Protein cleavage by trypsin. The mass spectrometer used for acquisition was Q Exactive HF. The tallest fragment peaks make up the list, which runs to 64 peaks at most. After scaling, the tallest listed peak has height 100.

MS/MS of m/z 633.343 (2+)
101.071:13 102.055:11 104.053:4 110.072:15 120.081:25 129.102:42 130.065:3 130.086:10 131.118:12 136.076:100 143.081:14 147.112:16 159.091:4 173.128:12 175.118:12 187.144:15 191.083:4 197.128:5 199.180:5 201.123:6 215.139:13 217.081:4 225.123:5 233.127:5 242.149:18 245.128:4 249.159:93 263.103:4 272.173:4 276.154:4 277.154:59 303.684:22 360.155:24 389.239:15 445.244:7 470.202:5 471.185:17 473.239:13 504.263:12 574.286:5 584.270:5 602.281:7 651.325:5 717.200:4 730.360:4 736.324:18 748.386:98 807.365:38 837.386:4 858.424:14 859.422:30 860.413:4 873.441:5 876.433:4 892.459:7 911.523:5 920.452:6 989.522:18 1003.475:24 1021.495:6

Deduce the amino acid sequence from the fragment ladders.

The uncharged mass of the precursor at m/z 633.343 (2+) is 1264.671 Da.

Beginning at water plus a proton (19.018), read the y ions from the C-terminus:
y1 147.112: +128.094 = K
y2 276.154: +129.042 = E
y3 389.239: +113.085 = L/I
y4 504.263: +115.024 = D
y5 651.325: +147.062 = F
y6 748.386: +97.061 = P
y7 876.433: +128.047 = Q
y8 989.522: +113.089 = L/I
Last y -> MH+ (whole peptide): 276.16 = tentatively L/I + Y, order unknown

From these steps alone: <276.16>LQPFDLEK. Leu and Ile weigh the same, so both are written L.

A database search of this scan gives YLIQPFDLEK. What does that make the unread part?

The gap of 276.16 is YL, calculated 276.147.
Peptide mass: 1264.670 Da (calculated).

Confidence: 0.99
Annotated peaks: 101.071 -> imm(Q), 102.055 -> imm(E), 120.081 -> imm(F), 129.102 -> y1-H2O, 130.086 -> y1-NH3, 136.076 -> imm(Y), 147.112 -> y1, 242.149 -> internal-IQ, 245.128 -> internal-PF, 249.159 -> a2, 263.103 -> internal-FD, 276.154 -> y2, 277.154 -> b2, 360.155 -> internal-PFD, 389.239 -> y3, 473.239 -> internal-PFDL, 504.263 -> y4, 602.281 -> internal-PFDLE, 651.325 -> y5, 748.386 -> y6, 858.424 -> y7-H2O, 859.422 -> b7-H2O, 860.413 -> b7-NH3, 876.433 -> y7, 989.522 -> y8